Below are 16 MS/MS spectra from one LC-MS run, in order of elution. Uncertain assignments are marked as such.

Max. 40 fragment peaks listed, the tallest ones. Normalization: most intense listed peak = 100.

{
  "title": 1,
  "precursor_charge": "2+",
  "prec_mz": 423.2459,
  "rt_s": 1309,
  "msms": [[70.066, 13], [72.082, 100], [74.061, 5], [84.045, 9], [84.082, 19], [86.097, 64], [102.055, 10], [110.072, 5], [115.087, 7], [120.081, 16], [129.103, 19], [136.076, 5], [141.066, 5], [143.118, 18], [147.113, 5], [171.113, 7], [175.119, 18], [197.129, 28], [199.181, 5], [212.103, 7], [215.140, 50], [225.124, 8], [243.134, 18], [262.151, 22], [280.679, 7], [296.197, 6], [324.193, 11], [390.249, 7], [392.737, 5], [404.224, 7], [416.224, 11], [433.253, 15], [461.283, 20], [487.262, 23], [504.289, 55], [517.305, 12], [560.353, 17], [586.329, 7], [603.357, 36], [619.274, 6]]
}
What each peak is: 175.12 (y1), 262.15 (y2), 433.25 (y3), 504.29 (y4), 603.36 (y5), 243.13 (b2), 416.22 (y3-NH3), 487.26 (y4-NH3), 586.33 (y5-NH3), 225.12 (b2-H2O), 324.19 (b3-H2O), 102.06 (a1), 215.14 (a2), 143.12 (int VA-CO), 171.11 (int VA), 72.08 (immonium V), 84.05 (immonium E-H2O), 86.10 (immonium L/I)
Sequences that fit:
1. ELVAK(+43.01)SR (good)
PTMs: carbamylation on K5 | Calculated mass: 844.4767 Da | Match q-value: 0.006

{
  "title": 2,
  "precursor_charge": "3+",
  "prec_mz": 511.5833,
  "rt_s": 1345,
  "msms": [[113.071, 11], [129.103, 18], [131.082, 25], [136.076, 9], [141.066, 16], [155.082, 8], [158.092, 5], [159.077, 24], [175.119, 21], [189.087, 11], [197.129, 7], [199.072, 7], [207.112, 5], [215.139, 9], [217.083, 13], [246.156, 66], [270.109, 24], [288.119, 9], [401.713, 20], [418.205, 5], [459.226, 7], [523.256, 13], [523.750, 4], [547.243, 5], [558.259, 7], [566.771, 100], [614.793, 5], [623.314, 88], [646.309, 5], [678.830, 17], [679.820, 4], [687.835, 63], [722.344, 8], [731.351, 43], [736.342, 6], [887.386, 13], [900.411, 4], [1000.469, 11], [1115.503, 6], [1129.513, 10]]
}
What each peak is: 175.12 (y1), 246.16 (y2), 418.21 (y3), 547.24 (y4), 401.71 (y6(2+)), 459.23 (y7(2+)), 523.26 (y8(2+)), 566.77 (y9(2+)), 623.31 (y10(2+)), 687.84 (y11(2+)), 731.35 (y12(2+)), 159.08 (b2), 288.12 (b3), 679.82 (b12(2+)), 158.09 (y1-NH3), 900.41 (y7-NH3), 1115.50 (y9-NH3), 678.83 (y11-H2O(2+)), 722.34 (y12-H2O(2+)), 141.07 (b2-H2O), 270.11 (b3-H2O), 131.08 (a2), 189.09 (int SE-CO), 199.07 (int SE-H2O), 217.08 (int SE)
Sequences that fit:
1. ASEISQDRVED(+57.02)AR (fair)

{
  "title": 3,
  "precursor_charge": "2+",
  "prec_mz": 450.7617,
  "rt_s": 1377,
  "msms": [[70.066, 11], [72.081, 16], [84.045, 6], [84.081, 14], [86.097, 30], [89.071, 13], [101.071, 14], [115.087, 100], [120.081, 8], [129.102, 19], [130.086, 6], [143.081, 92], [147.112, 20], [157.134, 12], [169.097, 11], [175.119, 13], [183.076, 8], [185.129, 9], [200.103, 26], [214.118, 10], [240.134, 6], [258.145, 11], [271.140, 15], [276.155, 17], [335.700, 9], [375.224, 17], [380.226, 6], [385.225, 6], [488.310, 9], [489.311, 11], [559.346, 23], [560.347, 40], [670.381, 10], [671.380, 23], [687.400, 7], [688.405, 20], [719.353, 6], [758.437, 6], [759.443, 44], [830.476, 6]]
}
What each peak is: no ion series assigned
Sequences that fit: unidentified

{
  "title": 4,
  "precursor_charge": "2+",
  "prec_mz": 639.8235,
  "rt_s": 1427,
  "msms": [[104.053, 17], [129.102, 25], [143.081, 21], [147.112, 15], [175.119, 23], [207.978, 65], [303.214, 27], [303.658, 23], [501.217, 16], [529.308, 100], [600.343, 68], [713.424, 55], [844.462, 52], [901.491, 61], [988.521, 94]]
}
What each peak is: 175.12 (y1), 303.21 (y2), 529.31 (y4), 600.34 (y5), 713.42 (y6), 844.46 (y7), 901.49 (y8), 988.52 (y9), 143.08 (b2), 104.05 (immonium M)
Sequences that fit:
1. AAM(+15.99)SGMLAPEKR isolated at M+1 (firm)
PTMs: oxidation on M3 | Calculated mass: 1276.6268 Da | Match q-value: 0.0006

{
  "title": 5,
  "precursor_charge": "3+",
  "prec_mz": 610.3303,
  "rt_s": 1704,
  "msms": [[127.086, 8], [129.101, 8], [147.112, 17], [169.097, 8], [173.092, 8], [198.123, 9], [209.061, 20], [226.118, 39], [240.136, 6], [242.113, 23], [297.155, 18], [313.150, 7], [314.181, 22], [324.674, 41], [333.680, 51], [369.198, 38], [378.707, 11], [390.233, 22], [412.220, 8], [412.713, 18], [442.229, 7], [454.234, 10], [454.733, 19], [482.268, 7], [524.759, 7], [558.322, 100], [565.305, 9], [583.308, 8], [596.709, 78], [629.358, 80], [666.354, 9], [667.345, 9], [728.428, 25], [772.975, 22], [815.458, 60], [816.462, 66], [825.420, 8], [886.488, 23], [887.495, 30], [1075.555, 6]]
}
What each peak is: 147.11 (y1), 390.23 (y4), 558.32 (y6), 629.36 (y7), 728.43 (y8), 815.46 (y9), 886.49 (y10), 314.18 (b3), 482.27 (b5), 583.31 (b6), 129.10 (y1-H2O), 226.12 (b2-NH3), 297.16 (b3-NH3), 565.31 (b6-H2O), 666.35 (b7-H2O), 667.35 (b7-NH3), 333.68 (b7-H2O(2+)), 369.20 (b8-H2O(2+)), 412.71 (b9-H2O(2+)), 169.10 (int AP), 173.09 (int AT), 313.15 (int PASG), 412.22 (int PASGV), 442.23 (int PATTA)
Sequences that fit:
1. K(+43.01)AAPATTASTASVAPASGVK (speculative)
2. (+43.01)-KAAPATTASTASVAPASGVK (speculative)

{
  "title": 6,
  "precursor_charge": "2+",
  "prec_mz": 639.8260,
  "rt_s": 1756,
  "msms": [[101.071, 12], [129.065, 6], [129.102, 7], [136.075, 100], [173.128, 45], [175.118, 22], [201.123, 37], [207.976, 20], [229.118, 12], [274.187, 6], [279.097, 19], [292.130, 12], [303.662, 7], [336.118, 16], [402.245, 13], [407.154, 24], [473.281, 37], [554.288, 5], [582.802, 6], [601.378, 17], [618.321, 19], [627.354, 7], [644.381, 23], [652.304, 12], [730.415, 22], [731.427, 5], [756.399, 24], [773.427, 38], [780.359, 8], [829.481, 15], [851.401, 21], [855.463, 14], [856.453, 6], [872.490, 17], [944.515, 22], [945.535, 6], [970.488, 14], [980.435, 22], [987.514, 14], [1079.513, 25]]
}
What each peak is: 175.12 (y1), 274.19 (y2), 402.25 (y3), 473.28 (y4), 644.38 (y5), 773.43 (y6), 872.49 (y7), 987.51 (y8), 129.07 (b2), 292.13 (b3), 407.15 (b4), 627.35 (y5-NH3), 756.40 (y6-NH3), 855.46 (y7-NH3), 970.49 (y8-NH3), 101.07 (a2), 201.12 (int VE-CO), 229.12 (int VE), 279.10 (int YD), 336.12 (int GYD), 136.08 (immonium Y)
Sequences that fit:
1. AGYDVEK(+43.01)AQVR (good)
PTMs: carbamylation on K7 | Calculated mass: 1277.6364 Da | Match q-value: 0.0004

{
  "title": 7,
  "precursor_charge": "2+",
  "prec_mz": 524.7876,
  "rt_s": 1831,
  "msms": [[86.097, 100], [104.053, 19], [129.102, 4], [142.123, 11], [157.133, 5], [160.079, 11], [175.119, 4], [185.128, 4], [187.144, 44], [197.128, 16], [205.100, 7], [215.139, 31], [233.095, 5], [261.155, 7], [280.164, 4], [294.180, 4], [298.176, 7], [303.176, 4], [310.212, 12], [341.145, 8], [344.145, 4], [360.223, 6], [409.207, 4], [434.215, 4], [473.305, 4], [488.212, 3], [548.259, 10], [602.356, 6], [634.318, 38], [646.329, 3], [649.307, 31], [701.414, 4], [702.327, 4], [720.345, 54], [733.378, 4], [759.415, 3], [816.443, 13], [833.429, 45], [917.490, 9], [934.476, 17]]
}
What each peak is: 175.12 (y1), 303.18 (y3), 434.22 (y4), 548.26 (y5), 649.31 (y6), 720.35 (y7), 833.43 (y8), 934.48 (y9), 215.14 (b2), 197.13 (b2-H2O), 310.21 (b3-H2O), 187.14 (a2), 157.13 (int IA-CO), 185.13 (int IA), 86.10 (immonium L/I), 104.05 (immonium M)
Sequences that fit:
1. ITIATNMAGR isolated at M+1 (firm)
PTMs: none | Calculated mass: 1046.5543 Da | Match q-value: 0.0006

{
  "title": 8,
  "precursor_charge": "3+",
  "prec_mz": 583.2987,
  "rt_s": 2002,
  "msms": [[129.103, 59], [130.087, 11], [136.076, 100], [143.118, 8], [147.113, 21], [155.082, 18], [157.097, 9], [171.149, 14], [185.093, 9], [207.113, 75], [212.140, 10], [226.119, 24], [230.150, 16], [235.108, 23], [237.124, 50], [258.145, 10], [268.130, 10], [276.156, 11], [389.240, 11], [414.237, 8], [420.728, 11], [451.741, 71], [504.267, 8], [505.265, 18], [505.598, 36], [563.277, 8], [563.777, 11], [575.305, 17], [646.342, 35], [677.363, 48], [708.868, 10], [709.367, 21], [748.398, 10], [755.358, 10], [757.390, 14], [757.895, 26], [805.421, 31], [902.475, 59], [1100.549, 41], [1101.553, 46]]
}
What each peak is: no ion series assigned
Sequences that fit: no reliable match

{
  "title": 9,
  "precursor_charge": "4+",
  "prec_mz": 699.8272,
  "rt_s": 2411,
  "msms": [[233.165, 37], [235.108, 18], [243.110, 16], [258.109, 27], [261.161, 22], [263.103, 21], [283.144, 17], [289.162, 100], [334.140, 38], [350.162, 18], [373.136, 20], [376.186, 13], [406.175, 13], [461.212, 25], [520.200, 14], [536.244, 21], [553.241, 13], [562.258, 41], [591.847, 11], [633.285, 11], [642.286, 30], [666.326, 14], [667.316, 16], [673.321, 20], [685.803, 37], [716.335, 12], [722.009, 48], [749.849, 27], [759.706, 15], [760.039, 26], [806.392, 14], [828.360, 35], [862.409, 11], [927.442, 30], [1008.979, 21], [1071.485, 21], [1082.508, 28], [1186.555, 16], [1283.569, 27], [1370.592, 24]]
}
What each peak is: no ion series assigned
Sequences that fit: unassigned

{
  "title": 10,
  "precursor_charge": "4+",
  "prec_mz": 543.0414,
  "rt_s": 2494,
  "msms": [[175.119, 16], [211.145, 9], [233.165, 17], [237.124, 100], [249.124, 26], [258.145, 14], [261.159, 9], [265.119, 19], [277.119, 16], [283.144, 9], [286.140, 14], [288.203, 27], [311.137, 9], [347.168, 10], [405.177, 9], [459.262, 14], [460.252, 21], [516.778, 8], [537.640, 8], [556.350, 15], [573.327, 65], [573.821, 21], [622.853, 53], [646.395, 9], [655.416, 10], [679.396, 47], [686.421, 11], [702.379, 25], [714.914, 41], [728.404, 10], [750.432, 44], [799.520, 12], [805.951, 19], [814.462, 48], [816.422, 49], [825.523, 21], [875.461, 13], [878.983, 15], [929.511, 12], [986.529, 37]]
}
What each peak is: 175.12 (y1), 288.20 (y2), 646.40 (y5), 459.26 (y7(2+)), 516.78 (y8(2+)), 622.85 (y10(2+)), 679.40 (y11(2+)), 714.91 (y12(2+)), 750.43 (y13(2+)), 814.46 (y14(2+)), 878.98 (y15(2+)), 265.12 (b2), 805.95 (y14-NH3(2+)), 237.12 (a2), 249.12 (int FE-CO), 277.12 (int FE), 283.14 (int YF-CO), 311.14 (int YF), 405.18 (int FEQ)
Sequences that fit:
1. TYFEQAALVLDRDKTEIR isolated at M+1 (firm)
PTMs: none | Calculated mass: 2167.1273 Da | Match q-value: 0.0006

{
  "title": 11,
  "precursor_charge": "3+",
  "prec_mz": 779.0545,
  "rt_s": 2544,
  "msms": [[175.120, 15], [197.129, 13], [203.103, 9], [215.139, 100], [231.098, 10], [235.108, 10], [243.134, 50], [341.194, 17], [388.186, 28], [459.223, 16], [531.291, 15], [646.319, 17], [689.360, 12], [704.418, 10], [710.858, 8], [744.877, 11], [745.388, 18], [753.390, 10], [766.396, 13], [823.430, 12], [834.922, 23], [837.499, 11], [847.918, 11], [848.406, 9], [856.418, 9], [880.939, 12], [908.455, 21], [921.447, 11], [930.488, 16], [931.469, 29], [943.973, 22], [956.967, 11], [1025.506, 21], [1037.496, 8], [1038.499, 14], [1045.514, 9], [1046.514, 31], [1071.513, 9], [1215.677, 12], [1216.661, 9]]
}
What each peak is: 341.19 (y3), 704.42 (y6), 1215.68 (y11), 823.43 (y15(2+)), 880.94 (y16(2+)), 931.47 (y17(2+)), 1046.51 (y19(2+)), 243.13 (b2), 1037.50 (y19-H2O(2+)), 215.14 (a2), 203.10 (int ET-CO), 231.10 (int ET)
Sequences that fit:
1. IETETDDDSIGGHFLHLLHGK isolated at M+1 (good)
PTMs: none | Calculated mass: 2333.1288 Da | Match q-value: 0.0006

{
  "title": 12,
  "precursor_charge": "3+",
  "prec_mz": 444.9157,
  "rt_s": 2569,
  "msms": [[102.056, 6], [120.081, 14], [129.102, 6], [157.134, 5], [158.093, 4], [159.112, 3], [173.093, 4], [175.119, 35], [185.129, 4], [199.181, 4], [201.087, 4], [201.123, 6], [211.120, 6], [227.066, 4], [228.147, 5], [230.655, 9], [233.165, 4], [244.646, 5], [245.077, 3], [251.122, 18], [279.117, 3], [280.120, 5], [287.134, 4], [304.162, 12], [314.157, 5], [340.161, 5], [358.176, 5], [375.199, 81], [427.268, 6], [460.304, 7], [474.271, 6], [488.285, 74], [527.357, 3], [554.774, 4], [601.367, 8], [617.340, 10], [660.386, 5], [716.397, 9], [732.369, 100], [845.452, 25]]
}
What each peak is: no ion series assigned
Sequences that fit: no reliable match

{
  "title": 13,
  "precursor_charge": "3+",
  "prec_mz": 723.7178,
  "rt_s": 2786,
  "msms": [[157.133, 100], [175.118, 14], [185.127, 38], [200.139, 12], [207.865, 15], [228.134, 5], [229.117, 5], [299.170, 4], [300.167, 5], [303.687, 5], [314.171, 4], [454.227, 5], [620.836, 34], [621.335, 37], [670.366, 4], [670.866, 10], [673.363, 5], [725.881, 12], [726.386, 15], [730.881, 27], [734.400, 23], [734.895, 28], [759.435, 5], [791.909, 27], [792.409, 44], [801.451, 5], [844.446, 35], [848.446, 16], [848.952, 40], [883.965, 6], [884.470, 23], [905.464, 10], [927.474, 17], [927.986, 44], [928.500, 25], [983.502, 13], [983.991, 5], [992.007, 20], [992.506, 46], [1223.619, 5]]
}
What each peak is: 175.12 (y1), 801.45 (y6), 620.84 (y10(2+)), 670.37 (y11(2+)), 734.40 (y12(2+)), 791.91 (y13(2+)), 848.45 (y14(2+)), 883.97 (y15(2+)), 992.01 (y17(2+)), 185.13 (b2), 314.17 (b3), 927.47 (b9), 1223.62 (y10-NH3), 725.88 (y12-NH3(2+)), 983.50 (y17-NH3(2+)), 454.23 (b5-H2O), 157.13 (a2), 200.14 (int QV-CO), 228.13 (int QV), 229.12 (int LD), 621.34 (y10(2+) M+1), 670.87 (y11(2+) M+1), 726.39 (y12-NH3(2+) M+1), 734.90 (y12(2+) M+1), 792.41 (y13(2+) M+1), 848.95 (y14(2+) M+1), 884.47 (y15(2+) M+1), 992.51 (y17(2+) M+1)
Sequences that fit:
1. AIESALDQVPNLDEDRILR isolated at M+2 (speculative)
2. AIESALDQVPN(+0.98)LDEDRILR isolated at M+1 (speculative)
3. AIESALDQ(+0.98)VPNLDEDRILR isolated at M+1 (speculative)

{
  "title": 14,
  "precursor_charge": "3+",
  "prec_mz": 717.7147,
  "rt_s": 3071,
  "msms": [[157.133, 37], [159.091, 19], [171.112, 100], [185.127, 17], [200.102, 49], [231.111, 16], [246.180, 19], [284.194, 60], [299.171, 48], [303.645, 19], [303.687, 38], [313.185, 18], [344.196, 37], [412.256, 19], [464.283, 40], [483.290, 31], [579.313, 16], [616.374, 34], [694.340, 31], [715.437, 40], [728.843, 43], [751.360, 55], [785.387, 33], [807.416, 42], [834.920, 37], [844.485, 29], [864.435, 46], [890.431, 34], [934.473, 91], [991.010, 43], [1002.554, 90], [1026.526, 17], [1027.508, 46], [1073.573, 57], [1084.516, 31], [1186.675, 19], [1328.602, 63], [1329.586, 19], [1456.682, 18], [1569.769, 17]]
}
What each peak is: 246.18 (y2), 464.28 (y4), 579.31 (y5), 751.36 (y6), 864.44 (y7), 1027.51 (y8), 1084.52 (y9), 1328.60 (y11), 1456.68 (y12), 728.84 (y12(2+)), 1569.77 (y13), 785.39 (y13(2+)), 834.92 (y14(2+)), 934.47 (y16(2+)), 991.01 (y17(2+)), 1026.53 (y18(2+)), 171.11 (b2), 284.19 (b3), 483.29 (b5), 890.43 (y15-NH3(2+)), 157.13 (int AI-CO), 185.13 (int AI), 200.10 (int AQ), 299.17 (int AQV), 313.19 (int IAQ)
Sequences that fit:
1. VAIAQVLKDEGYID(+57.02)DFAVK (tentative)
2. VAIAQVLKD(+57.02)EGYIDDFAVK (speculative)
3. VAIAQVLKDE(+57.02)GYIDDFAVK (speculative)

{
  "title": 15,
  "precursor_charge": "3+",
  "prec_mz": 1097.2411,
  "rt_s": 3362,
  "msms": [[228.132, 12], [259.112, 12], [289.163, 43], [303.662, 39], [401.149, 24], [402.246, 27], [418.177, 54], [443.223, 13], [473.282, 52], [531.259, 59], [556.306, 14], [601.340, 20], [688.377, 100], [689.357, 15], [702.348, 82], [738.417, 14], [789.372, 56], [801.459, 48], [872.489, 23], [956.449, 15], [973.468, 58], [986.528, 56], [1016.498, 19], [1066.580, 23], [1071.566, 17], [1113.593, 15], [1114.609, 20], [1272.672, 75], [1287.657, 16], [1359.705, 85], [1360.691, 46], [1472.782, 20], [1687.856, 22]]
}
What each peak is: 289.16 (y2), 402.25 (y3), 473.28 (y4), 601.34 (y5), 688.38 (y6), 801.46 (y7), 872.49 (y8), 986.53 (y9), 1114.61 (y10), 1272.67 (y12), 1359.71 (y13), 1472.78 (y14), 1687.86 (y16), 418.18 (b3), 531.26 (b4), 973.47 (b8), 401.15 (b3-NH3), 956.45 (b8-NH3), 228.13 (int LN), 443.22 (int NINT)
Sequences that fit:
1. (+43.01)-M(+15.99)LNINTNILSLSTQTNLSGTQNALSQAINR (fair)

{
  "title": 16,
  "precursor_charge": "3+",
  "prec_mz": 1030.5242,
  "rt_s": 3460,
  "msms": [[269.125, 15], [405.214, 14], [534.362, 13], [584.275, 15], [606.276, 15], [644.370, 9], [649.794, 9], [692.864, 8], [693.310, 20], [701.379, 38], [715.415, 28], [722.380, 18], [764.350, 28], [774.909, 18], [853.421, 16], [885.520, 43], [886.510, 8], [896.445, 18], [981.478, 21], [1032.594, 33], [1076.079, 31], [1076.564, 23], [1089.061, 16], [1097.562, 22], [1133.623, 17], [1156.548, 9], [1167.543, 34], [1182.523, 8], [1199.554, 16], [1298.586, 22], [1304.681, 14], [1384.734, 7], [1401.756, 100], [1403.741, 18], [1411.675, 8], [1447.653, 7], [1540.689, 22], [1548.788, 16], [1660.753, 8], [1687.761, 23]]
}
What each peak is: 644.37 (y5), 715.42 (y6), 885.52 (y8), 1032.59 (y9), 1133.62 (y10), 1304.68 (y12), 1401.76 (y13), 701.38 (y13(2+)), 1548.79 (y14), 774.91 (y14(2+)), 722.38 (b7), 853.42 (b8), 981.48 (b9), 1167.54 (b11), 584.28 (b11(2+)), 1298.59 (b12), 649.79 (b12(2+)), 1411.68 (b13), 1540.69 (b14), 1687.76 (b15), 1384.73 (y13-NH3), 692.86 (y13-NH3(2+)), 269.13 (int PGN)
Sequences that fit:
1. IHGLSDVMQGEMLEFPGNTFGLALNLER isolated at M+1 (firm)
PTMs: none | Calculated mass: 3087.5158 Da | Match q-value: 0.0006

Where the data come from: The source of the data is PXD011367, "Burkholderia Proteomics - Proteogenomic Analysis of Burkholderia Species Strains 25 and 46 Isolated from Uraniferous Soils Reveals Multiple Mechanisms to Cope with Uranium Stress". Species: Burkholderia sp. H5.7(2011). Sample details: strain: SRS-46; genome: SAMN08567954; material: cells; treatment: untreated (no uranium); dose: 0 µM uranium; time: 1 day; medium: 4 M medium with 0.04% yeast extract. Proteolytic enzyme: trypsin. The mass spectrometer was Q Exactive.